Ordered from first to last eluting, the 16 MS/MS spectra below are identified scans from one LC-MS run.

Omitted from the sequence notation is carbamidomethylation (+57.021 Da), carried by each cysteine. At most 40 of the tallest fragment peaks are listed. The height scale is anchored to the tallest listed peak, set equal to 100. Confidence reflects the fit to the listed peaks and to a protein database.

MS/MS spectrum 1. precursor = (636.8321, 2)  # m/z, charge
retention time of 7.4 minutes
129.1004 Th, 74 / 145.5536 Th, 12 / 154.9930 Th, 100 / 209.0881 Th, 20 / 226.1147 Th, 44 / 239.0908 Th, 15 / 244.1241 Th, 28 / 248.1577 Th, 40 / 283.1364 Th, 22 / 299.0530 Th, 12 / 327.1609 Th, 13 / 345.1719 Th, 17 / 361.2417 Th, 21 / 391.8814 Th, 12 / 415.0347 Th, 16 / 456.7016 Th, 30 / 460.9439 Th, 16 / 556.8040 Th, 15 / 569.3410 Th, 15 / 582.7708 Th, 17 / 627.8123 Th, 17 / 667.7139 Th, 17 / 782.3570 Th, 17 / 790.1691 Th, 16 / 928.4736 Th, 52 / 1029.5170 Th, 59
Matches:
- DKTGSSQHAITK | 90%
Peak identities: 129.10 [y1-H2O] | 226.11 [b2-H2O] | 244.12 [b2] | 248.16 [y2] | 327.16 [b3-H2O] | 345.17 [b3] | 361.24 [y3] | 456.70 [b9(2+)] | 569.34 [y5] | 627.81 [p-H2O(2+)] | 928.47 [y9] | 1029.52 [y10]

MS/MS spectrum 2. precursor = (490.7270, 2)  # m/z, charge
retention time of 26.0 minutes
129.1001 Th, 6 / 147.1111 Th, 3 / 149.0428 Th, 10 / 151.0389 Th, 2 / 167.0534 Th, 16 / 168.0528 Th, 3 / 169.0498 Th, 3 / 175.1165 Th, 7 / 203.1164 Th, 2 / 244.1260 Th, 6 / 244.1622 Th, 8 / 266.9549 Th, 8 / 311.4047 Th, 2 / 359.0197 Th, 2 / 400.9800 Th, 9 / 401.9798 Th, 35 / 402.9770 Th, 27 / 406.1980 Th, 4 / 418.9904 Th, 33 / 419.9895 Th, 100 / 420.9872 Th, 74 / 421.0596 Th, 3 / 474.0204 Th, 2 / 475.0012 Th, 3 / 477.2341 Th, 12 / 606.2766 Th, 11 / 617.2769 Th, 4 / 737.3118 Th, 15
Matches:
- SGVMEAGSSR | 90%
Peak identities: 175.12 [y1] | 244.13 [b3] | 406.20 [y4] | 477.23 [y5] | 606.28 [y6] | 737.31 [y7]

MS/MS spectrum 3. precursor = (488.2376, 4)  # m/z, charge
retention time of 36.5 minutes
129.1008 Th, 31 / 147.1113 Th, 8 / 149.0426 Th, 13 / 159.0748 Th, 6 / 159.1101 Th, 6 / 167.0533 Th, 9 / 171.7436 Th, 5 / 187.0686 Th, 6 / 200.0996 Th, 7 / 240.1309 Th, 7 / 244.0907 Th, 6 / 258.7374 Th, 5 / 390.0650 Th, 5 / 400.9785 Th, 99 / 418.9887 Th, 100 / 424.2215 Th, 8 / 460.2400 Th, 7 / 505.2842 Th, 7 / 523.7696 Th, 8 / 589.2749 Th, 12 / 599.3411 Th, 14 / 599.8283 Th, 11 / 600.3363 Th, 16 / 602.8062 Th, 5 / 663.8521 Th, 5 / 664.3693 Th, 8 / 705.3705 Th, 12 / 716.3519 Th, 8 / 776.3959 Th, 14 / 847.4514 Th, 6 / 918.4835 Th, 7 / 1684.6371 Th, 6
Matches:
- KETTEEGEGAAAAAEETKK | 90%
Peak identities: 129.10 [y1-H2O] | 147.11 [y1] | 240.13 [b2-H2O] | 424.22 [y8(2+)] | 460.24 [b4] | 505.28 [y4] | 523.77 [y11(2+)] | 589.27 [b5] | 705.37 [y6] | 776.40 [y7] | 847.45 [y8] | 918.48 [y9]

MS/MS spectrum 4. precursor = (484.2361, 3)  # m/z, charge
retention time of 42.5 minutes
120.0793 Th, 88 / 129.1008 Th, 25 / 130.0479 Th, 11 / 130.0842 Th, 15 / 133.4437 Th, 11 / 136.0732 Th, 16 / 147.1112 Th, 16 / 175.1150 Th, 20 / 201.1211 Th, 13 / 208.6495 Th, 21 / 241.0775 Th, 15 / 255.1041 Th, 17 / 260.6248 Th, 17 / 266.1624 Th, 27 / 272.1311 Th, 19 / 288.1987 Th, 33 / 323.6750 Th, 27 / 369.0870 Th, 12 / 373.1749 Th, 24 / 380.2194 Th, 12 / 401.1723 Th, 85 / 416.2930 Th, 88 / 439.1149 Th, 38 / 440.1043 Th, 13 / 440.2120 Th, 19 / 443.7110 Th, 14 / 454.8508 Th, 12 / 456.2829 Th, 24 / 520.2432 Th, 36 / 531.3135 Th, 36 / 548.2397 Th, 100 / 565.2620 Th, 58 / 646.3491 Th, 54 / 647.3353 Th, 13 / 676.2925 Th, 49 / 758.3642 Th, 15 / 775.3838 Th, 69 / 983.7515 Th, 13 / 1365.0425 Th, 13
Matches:
- DREFQEDDLRK | 99%
Peak identities: 120.08 [imm(F)] | 129.10 [y1-H2O] | 130.08 [y1-NH3] | 147.11 [y1] | 208.65 [y3(2+)] | 255.10 [b2-NH3] | 266.16 [y4(2+)] | 272.13 [b2] | 323.68 [y5(2+)] | 373.17 [a3] | 401.17 [b3] | 416.29 [y3] | 443.71 [y7-NH3(2+)] | 520.24 [a4] | 531.31 [y4] | 548.24 [b4] | 646.35 [y5] | 676.29 [b5] | 758.36 [y6-NH3] | 775.38 [y6]

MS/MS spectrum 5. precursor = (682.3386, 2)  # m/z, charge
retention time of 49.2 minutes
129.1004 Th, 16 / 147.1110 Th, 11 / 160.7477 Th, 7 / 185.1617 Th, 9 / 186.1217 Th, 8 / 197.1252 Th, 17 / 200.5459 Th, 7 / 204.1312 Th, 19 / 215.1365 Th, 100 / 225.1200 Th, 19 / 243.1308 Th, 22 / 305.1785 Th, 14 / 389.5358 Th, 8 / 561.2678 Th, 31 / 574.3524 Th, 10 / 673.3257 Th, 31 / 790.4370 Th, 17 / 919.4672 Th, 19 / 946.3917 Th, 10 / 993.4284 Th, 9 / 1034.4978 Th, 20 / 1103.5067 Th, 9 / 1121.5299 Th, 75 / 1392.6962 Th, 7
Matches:
- EISDETDRITGK | 99%
Peak identities: 129.10 [y1-H2O] | 147.11 [y1] | 186.12 [y2-H2O] | 204.13 [y2] | 215.14 [a2] | 225.12 [b2-H2O] | 243.13 [b2] | 305.18 [y3] | 561.27 [y10(2+)] | 673.33 [p-H2O(2+)] | 790.44 [y7] | 919.47 [y8] | 946.39 [b8] | 1034.50 [y9] | 1121.53 [y10]

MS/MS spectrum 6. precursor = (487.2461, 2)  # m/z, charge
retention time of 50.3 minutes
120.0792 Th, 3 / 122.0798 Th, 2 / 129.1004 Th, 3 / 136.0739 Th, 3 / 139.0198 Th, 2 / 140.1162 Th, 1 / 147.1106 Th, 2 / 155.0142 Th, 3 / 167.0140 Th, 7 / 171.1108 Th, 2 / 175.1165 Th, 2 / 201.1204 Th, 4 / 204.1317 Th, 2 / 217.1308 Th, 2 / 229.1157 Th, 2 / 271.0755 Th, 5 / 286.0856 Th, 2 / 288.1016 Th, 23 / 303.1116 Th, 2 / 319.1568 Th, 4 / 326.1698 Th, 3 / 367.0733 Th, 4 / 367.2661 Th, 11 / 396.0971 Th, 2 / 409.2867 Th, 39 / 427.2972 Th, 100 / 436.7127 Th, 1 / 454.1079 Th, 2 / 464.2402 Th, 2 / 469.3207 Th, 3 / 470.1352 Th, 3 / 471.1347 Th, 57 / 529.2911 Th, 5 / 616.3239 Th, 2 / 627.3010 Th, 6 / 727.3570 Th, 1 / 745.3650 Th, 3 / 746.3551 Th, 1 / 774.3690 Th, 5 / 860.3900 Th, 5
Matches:
- IDESPLDGK | 90%
Peak identities: 129.10 [y1-H2O] | 147.11 [y1] | 201.12 [a2] | 204.13 [y2] | 229.12 [b2] | 319.16 [y3] | 529.29 [y5] | 616.32 [y6] | 727.36 [y7-H2O] | 745.37 [y7] | 860.39 [y8]

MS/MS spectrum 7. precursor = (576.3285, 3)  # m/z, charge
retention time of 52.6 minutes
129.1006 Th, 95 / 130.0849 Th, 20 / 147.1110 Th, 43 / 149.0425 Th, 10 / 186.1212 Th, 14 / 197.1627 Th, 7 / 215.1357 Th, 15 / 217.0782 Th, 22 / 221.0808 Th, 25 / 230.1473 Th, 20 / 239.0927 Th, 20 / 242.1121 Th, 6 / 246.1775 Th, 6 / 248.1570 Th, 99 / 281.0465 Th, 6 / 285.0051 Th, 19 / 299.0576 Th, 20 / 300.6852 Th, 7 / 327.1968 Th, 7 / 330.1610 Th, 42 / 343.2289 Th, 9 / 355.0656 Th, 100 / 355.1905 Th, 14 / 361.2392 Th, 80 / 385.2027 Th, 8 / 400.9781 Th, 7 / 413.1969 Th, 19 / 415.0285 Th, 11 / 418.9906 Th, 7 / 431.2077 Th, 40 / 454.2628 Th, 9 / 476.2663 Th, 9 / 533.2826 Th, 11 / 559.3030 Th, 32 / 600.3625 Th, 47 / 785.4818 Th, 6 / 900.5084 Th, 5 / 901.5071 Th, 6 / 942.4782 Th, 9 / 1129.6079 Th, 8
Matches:
- KIEQVGTADGKPSGLVK | 90%
Peak identities: 129.10 [y1-H2O] | 130.08 [y1-NH3] | 147.11 [y1] | 246.18 [y2] | 300.69 [y6(2+)] | 343.23 [a3] | 600.36 [y6] | 785.48 [y8] | 900.51 [y9] | 901.51 [y9 M+1] | 942.48 [b9] | 1129.61 [y12]

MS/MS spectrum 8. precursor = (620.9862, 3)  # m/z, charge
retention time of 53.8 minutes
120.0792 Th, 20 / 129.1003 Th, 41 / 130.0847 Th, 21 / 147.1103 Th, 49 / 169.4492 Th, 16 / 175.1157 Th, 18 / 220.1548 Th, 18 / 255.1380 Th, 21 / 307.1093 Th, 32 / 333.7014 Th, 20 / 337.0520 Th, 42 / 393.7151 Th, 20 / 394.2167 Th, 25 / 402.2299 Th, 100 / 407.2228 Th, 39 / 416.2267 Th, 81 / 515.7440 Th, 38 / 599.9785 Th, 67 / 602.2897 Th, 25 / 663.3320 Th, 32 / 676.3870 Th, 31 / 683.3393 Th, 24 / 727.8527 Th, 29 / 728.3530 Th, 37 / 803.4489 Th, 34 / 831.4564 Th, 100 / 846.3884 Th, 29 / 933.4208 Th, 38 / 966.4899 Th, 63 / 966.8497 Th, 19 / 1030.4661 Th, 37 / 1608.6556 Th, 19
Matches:
- KRNPPTHPSYFEM(+15.99)IK | 90%
Peak identities: 120.08 [imm(F)] | 129.10 [y1-H2O] | 130.08 [y1-NH3] | 147.11 [y1] | 407.22 [b7-H2O(2+)] | 416.23 [b7(2+)] | 515.74 [y8(2+)] | 663.33 [b11(2+)] | 676.39 [b6-H2O] | 683.34 [y5] | 727.85 [b12(2+)] | 728.35 [b12(2+) M+1] | 803.45 [a7] | 831.46 [b7] | 846.39 [y6] | 933.42 [y7] | 1030.47 [y8]

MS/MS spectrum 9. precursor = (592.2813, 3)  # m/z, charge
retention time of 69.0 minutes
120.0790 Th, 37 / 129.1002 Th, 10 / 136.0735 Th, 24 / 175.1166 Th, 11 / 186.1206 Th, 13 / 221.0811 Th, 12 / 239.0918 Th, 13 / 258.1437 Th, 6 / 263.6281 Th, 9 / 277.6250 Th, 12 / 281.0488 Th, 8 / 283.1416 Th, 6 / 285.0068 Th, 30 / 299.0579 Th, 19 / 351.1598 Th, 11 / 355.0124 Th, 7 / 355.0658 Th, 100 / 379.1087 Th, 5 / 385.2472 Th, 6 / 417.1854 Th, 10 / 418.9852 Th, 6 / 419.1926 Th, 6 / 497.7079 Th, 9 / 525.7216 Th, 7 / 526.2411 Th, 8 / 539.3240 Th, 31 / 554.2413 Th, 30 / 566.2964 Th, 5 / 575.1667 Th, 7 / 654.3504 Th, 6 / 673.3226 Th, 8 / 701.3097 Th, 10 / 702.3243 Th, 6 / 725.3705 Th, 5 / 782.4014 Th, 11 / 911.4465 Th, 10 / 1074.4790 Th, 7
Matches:
- RMEHFYEGADGPPLR | 99%
Peak identities: 120.08 [imm(F)] | 136.07 [imm(Y)] | 175.12 [y1] | 277.63 [b4(2+)] | 351.16 [b5(2+)] | 385.25 [y3] | 417.19 [b3] | 525.72 [b8(2+)] | 539.32 [y5] | 554.24 [b4] | 654.35 [y6] | 701.31 [b5] | 782.40 [y8] | 911.45 [y9]

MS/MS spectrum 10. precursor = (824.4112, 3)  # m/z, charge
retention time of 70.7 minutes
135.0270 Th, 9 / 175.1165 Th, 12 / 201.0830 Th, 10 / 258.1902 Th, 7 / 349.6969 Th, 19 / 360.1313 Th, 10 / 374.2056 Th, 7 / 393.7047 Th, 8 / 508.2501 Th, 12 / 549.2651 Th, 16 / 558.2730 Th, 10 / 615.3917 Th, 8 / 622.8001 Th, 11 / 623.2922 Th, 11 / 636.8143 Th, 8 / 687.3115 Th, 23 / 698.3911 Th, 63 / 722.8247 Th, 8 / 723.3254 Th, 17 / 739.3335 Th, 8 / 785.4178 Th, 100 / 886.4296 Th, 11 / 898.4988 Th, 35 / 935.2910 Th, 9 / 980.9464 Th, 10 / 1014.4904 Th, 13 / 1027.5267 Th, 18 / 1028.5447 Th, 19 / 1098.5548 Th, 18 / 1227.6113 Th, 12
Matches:
- KFSHLDSAQTEEAEISPQVQAR | 90%
Peak identities: 175.12 [y1] | 201.08 [EA internal] | 349.70 [y6(2+)] | 374.21 [y3] | 549.27 [b10-H2O(2+)] | 558.27 [b10(2+)] | 622.80 [b11(2+)] | 687.31 [b12(2+)] | 698.39 [y6] | 722.82 [b13(2+)] | 785.42 [y7] | 886.43 [b8] | 898.50 [y8] | 1014.49 [b9] | 1027.53 [y9] | 1227.61 [y11]

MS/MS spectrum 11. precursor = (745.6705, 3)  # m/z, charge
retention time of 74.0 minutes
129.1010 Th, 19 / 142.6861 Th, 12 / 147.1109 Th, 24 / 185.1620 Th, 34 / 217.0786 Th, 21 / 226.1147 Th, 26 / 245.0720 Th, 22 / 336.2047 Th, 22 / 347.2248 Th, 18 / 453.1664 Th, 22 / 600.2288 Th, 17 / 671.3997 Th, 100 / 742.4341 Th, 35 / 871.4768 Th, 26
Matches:
- IVNDDTMDEDSEEAPQVTVK | 90%
Peak identities: 129.10 [y1-H2O] | 147.11 [y1] | 185.16 [a2] | 217.08 [DT internal] | 226.11 [PQ internal] | 245.07 [DE internal] | 336.20 [y6(2+)] | 347.22 [y3] | 671.40 [y6] | 742.43 [y7] | 871.48 [y8]

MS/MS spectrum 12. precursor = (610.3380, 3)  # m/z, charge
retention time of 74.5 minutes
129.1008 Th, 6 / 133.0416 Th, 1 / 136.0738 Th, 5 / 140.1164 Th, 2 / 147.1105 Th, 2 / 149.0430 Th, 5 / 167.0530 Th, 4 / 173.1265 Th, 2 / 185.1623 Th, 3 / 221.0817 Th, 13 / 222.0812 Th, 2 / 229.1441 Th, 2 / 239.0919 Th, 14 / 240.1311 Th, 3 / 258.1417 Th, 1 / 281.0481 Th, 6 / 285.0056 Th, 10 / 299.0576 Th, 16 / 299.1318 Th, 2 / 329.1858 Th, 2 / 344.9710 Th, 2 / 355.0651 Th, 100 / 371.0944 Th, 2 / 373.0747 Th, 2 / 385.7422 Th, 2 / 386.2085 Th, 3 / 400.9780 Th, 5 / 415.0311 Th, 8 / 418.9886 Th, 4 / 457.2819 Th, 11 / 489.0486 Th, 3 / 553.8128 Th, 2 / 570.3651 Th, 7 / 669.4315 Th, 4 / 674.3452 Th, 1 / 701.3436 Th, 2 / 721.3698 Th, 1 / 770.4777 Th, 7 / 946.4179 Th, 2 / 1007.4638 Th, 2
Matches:
- EKLEAAGCSLTVLPGRK | 90%
Peak identities: 129.10 [y1-H2O] | 133.04 [imm(C(cam))] | 147.11 [y1] | 229.14 [y4(2+)] | 240.13 [b2-H2O] | 258.14 [b2] | 385.74 [y7(2+)] | 457.28 [y4] | 570.37 [y5] | 669.43 [y6] | 721.37 [y14-NH3(2+)] | 770.48 [y7] | 946.42 [b9]

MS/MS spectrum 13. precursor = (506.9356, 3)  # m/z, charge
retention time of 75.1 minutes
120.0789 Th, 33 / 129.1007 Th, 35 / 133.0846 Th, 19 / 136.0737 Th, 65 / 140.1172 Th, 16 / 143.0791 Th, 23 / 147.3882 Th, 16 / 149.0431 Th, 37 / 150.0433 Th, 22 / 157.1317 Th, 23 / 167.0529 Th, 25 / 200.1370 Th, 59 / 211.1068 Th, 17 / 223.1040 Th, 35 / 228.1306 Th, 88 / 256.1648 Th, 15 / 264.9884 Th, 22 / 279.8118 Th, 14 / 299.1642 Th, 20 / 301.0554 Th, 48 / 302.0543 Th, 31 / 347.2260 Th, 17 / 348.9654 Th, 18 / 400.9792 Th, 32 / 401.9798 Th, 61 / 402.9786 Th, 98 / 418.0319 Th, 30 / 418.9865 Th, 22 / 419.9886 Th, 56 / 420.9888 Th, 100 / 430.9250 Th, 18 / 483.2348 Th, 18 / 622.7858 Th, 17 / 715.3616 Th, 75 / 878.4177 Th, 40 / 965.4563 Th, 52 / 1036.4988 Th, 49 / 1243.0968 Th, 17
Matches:
- AALNLASYGSSHSLK | 90%
Peak identities: 129.10 [y1-H2O] | 136.07 [imm(Y)] | 143.08 [b2] | 256.16 [b3] | 347.23 [y3] | 483.23 [y9(2+)] | 715.36 [y7] | 878.42 [y8] | 965.46 [y9] | 1036.50 [y10]

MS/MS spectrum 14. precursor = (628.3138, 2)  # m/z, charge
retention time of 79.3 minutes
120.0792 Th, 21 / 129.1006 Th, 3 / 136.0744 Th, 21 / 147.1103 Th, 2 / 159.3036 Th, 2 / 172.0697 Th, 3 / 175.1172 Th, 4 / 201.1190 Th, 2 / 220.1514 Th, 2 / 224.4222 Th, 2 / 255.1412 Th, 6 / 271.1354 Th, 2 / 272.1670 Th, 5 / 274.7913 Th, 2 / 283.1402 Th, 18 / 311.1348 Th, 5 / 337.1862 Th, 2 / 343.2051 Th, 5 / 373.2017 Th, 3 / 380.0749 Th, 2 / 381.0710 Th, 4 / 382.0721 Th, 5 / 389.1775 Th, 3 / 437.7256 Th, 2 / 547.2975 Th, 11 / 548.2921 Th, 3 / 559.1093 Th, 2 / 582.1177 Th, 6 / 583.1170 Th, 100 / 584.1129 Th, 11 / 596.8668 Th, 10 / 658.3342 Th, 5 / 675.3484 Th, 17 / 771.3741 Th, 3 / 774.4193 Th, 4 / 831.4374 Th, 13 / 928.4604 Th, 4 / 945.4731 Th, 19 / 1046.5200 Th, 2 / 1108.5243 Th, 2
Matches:
- FYNGVQGFAPR | 99%
Peak identities: 120.08 [imm(F)] | 136.07 [imm(Y)] | 172.07 [NG internal] | 175.12 [y1] | 255.14 [y2-NH3] | 271.14 [NGV internal] | 272.17 [y2] | 283.14 [a2] | 311.13 [b2] | 343.21 [y3] | 547.30 [y5] | 675.35 [y6] | 774.42 [y7] | 831.44 [y8] | 928.46 [y9-NH3] | 945.47 [y9]

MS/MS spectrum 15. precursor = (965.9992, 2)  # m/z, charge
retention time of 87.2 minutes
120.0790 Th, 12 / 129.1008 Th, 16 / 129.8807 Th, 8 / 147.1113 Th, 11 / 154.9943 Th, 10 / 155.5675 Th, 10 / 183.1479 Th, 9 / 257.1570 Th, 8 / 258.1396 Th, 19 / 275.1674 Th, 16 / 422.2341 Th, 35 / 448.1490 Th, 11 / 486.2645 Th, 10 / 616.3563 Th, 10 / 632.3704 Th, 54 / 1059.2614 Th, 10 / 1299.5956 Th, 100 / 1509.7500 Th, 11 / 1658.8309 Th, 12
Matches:
- VADINLRGESEDPLFQK | 90%
Peak identities: 120.08 [imm(F)] | 129.10 [y1-H2O] | 147.11 [y1] | 257.16 [y2-H2O] | 258.14 [a3] | 275.17 [y2] | 422.23 [y3] | 486.26 [PLFQ internal] | 632.37 [y5] | 1299.60 [b12] | 1509.75 [b14]

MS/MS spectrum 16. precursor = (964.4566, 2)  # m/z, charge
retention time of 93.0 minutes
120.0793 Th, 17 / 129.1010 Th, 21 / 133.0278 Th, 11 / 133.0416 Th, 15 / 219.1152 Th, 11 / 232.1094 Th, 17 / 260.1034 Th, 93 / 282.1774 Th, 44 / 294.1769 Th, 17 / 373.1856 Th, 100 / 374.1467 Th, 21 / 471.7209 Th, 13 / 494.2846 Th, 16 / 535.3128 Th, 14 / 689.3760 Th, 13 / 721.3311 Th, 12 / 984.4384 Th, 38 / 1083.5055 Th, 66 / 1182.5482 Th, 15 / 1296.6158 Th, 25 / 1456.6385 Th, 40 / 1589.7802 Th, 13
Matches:
- VCLVCNVVCNSETVFK | 90%
Peak identities: 120.08 [imm(F)] | 129.10 [y1-H2O] | 133.04 [imm(C(cam))] | 232.11 [a2] | 260.10 [b2] | 294.18 [y2] | 373.19 [b3] | 374.15 [VCN internal] | 494.28 [y4] | 984.44 [y8] | 1083.51 [y9] | 1182.55 [y10] | 1296.62 [y11] | 1456.64 [y12]

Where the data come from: The study identifies Nicotiana benthamiana proteins that bind RNA fragments or signal sequences involved in selective small-RNA accumulation. RNA baits were used to trap interacting proteins, which were then identified by LC-MS/MS. Digestion: trypsin. The spectra come from Orbitrap Exploris 480, and fragmentation was by HCD.